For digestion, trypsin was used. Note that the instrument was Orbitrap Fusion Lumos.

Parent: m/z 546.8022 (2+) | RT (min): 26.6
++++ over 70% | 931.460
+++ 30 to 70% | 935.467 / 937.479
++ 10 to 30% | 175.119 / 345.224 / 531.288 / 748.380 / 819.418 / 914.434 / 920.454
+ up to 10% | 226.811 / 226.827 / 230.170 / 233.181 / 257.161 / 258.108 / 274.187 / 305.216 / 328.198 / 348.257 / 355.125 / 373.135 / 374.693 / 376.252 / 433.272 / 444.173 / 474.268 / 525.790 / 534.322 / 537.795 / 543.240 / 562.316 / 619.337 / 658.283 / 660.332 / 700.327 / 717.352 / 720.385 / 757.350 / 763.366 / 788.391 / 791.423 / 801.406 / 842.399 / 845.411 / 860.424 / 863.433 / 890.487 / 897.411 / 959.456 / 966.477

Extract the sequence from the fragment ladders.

The uncharged mass of the precursor at m/z 546.8022 (2+) is 1091.590 Da.

We read the y series from the C-terminus, starting from water plus a proton (19.018):
y1 175.119: +156.101 = R
y2 274.187: +99.068 = V
y3 345.224: +71.037 = A
y4 474.268: +129.044 = E
y5 531.288: +57.020 = G
y6 660.332: +129.044 = E
y7 717.352: +57.020 = G
The whole peptide (MH+) lies 375.25 above the last y ion, matching A with the terminal +304.21

For the b series, read from the N-terminus and start from a proton (1.007):
b1 376.252: +375.245 = A with the terminal +304.21
b2 433.272: +57.020 = G
b3 562.316: +129.044 = E
b4 619.337: +57.021 = G
b5 748.380: +129.043 = E
b6 819.418: +71.038 = A
MH+ less water exceeds the last b ion by 255.17, corresponding to a gap (could be R + V, in either order)

The peptide assignment is [+304.2071]-AGEGEAVR, for which the calculated mass is 1091.590 Da.

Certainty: firm, 99%
Peak assignments: 175.119: y1, 274.187: y2, 345.224: y3, 474.268: y4, 531.288: y5, 660.332: y6, 717.352: y7, 376.252: b1, 433.272: b2, 562.316: b3, 619.337: b4, 748.380: b5, 819.418: b6, 257.161: y2-NH3, 328.198: y3-NH3, 700.327: y7-NH3, 801.406: b6-H2O, 348.257: a1, 534.322: a3, 720.385: a5, 791.423: a6, 537.795: prec-H2O^2+, 258.108: int(GEA), 373.135: int(GEGE), 305.216: tag ion